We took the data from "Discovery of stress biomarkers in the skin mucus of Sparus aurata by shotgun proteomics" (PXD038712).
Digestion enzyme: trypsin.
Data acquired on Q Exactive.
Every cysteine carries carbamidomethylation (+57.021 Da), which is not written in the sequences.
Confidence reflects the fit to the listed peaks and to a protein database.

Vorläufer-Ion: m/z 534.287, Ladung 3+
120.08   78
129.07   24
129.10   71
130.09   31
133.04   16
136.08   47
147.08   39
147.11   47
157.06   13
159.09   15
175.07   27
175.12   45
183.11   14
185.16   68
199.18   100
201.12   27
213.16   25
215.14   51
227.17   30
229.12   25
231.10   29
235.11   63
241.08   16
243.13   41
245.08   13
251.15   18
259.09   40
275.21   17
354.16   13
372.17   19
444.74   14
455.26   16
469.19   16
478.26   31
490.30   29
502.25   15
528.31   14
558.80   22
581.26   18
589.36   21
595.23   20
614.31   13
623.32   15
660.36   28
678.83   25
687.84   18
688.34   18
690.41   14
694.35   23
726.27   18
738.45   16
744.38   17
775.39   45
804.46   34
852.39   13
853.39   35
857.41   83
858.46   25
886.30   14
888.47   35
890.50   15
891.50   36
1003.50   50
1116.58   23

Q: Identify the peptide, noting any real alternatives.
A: ILEELDLDEQQKK - 0.99

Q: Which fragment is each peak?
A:
199.18: a2
129.10: y1-H2O
1003.50: y8
147.11: y1
775.39: y6
888.47: y7
130.09: y1-NH3
227.17: b2
660.36: y5
678.83: y11-H2O(2+)
1116.58: y9
558.80: y9(2+)
372.17: int. LEE
687.84: y11(2+)
688.34: y11(2+)+i
744.38: y12(2+)
275.21: y2
623.32: y10(2+)
502.25: y8(2+)
444.74: y7(2+)
614.31: y10-H2O(2+)
354.16: int. LEE-H2O

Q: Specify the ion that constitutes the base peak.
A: m/z 199.18 is assigned as a2, that is, the first 2 residues (IL), charge 1+, minus CO.

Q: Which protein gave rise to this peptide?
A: Dual specificity mitogen-activated protein kinase kinase 2 (map2k2b, A0A671X2R8), residues 39 to 51.

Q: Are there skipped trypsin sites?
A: Yes, 1: after K12.